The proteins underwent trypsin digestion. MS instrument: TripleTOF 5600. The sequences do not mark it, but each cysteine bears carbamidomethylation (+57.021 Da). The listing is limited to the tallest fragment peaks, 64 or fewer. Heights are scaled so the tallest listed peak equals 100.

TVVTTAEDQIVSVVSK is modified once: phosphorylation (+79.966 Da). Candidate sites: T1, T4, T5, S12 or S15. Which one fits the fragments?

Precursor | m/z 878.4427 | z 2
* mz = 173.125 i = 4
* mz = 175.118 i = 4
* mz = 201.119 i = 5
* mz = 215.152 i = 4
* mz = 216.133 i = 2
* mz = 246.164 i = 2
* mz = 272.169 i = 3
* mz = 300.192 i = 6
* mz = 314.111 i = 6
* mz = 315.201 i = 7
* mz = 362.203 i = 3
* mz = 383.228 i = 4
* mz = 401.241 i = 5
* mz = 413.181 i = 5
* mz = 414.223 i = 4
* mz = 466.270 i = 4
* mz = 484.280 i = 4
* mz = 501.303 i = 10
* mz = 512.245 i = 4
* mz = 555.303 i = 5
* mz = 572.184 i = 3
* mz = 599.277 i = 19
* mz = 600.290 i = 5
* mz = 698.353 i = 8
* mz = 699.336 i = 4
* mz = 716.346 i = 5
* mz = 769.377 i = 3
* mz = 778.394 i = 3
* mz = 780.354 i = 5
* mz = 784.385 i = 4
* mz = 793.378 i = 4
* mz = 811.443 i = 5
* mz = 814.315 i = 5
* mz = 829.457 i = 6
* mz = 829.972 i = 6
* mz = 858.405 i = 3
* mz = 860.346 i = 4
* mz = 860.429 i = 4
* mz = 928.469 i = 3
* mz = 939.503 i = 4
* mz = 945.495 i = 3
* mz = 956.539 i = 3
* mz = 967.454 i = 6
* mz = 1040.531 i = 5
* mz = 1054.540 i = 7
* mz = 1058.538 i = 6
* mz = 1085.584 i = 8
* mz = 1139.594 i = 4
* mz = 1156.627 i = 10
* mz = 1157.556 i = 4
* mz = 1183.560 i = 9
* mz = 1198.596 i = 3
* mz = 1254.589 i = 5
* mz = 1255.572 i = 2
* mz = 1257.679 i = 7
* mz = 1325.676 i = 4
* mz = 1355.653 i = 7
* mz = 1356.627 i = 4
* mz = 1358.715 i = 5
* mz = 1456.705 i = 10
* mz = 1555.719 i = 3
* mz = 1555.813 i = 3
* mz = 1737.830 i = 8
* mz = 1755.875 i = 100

The modification sits at S15, so the peptide is TVVTTAEDQIVSVVS[Phospho]K. When tested against y2 at 314.111, y3 at 413.181 and y4 at 512.245, the placement at S15 holds and the placement at S12 does not. Supporting ion data: y5 at 599.277, y6 at 698.353 and y10 at 1183.560. Fit: S15, not T5. S15 fits y5 at 599.277, y6 at 698.353 and y10 at 1183.560; the alternative, T4, fails to.

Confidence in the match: firm
Peak labels: 1755.875 -> p; 599.277 -> y5; 1456.705 -> y13; 501.303 -> y5-H3PO4; 1156.627 -> y11-H3PO4; 1183.560 -> y10; 1085.584 -> y10-H3PO4; 698.353 -> y6; 315.201 -> y3-H3PO4; 1355.653 -> y12; 1257.679 -> y12-H3PO4; 314.111 -> y2; 829.457 -> p-H3PO4 2+; 300.192 -> b3; 1058.538 -> b10; 1254.589 -> y11; 401.241 -> b4; 1358.715 -> y13-H3PO4; 811.443 -> y7; 555.303 -> b6-H2O; 413.181 -> y3; 1040.531 -> b10-H2O; 173.125 -> a2; 383.228 -> b4-H2O; 512.245 -> y4; 484.280 -> b5-H2O; 939.503 -> y8; 1139.594 -> b11-H2O; 1325.676 -> b13-H2O; 778.394 -> y14 2+; 769.377 -> y14-H2O 2+; 956.539 -> y9-H3PO4; 216.133 -> y2-H3PO4